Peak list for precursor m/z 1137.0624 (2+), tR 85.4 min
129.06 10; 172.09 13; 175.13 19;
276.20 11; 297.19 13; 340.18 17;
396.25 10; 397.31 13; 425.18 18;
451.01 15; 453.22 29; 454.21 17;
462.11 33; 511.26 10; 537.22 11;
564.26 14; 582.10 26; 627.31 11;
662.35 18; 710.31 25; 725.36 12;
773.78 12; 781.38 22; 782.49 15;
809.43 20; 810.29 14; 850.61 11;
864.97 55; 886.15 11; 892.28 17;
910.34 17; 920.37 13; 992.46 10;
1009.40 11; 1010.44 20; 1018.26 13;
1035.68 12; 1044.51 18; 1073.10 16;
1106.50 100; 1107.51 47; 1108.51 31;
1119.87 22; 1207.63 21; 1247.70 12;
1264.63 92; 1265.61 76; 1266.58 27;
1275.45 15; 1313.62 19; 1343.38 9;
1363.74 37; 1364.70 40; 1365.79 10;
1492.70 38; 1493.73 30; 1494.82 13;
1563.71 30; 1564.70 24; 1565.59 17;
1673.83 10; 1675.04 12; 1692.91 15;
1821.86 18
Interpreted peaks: 175.13 -> y1 +R | 276.20 -> y2 +T | 462.11 -> y3 +W | 662.35 -> y5 +SI | 809.43 -> y6 +F | 1106.50 -> y9 +PAE | 1207.63 -> y10 +T | 1264.63 -> y11 +G | 1363.74 -> y12 +V | 1492.70 -> y13 +E | 1563.71 -> y14 +A | 1044.51 -> y19++ | 1073.10 -> y20++ +G | 129.06 -> b2 +AG | 340.18 -> b5 +GPG | 453.22 -> b6 +L | 710.31 -> b8 +EQ | 781.38 -> b9 +A | 910.34 -> b10 +E | 920.37 -> y7-H2O | 1673.83 -> y15-H2O | 1035.68 -> y19-H2O++ | 564.26 -> b7-H2O | 425.18 -> a6 | 992.46 -> b11-NH3 or y8-NH3 | 1009.40 -> y8 or b11 | 1107.51 -> y9 isotope | 1265.61 -> y11 isotope | 1493.73 -> y13 isotope | 1564.70 -> y14 isotope
Suggested sequence: AGGPGLEQAEVGTPAEFSIWTR, 0.99
Error: -1.0 ppm | Backbone bonds with an ion: 15 of 21 | Observed mass: 2272.110 Da | Order not fixed by the main ion series: A1-G2, P4-G5, E7-Q8, P14-E16, S18-I19

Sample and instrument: The sample is from Xenopus laevis. The protease here was trypsin. Fragmentation by HCD; spectra measured on Orbitrap Fusion. The fragment scans are low resolution (about ±0.5 m/z).